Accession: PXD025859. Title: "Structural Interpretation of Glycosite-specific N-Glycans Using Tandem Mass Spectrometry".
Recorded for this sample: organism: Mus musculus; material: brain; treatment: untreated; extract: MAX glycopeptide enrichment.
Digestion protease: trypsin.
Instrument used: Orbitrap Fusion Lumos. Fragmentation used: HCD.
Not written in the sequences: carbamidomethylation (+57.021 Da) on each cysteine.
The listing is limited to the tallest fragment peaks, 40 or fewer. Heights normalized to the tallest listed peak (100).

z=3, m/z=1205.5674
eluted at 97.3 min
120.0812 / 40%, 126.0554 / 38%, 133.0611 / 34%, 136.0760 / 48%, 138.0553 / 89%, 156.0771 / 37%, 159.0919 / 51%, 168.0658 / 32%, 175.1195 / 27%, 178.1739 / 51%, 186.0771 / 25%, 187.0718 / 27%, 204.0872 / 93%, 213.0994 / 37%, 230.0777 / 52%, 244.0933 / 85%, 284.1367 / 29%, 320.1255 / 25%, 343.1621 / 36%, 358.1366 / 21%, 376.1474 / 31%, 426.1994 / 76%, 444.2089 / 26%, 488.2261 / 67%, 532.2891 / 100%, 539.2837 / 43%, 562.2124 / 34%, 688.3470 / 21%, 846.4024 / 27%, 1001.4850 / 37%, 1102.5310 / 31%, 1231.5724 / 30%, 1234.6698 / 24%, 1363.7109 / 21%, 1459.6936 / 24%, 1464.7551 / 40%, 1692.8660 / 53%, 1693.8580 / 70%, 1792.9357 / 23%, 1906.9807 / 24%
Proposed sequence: no reliable match
Precursor neutral mass: 3613.680 Da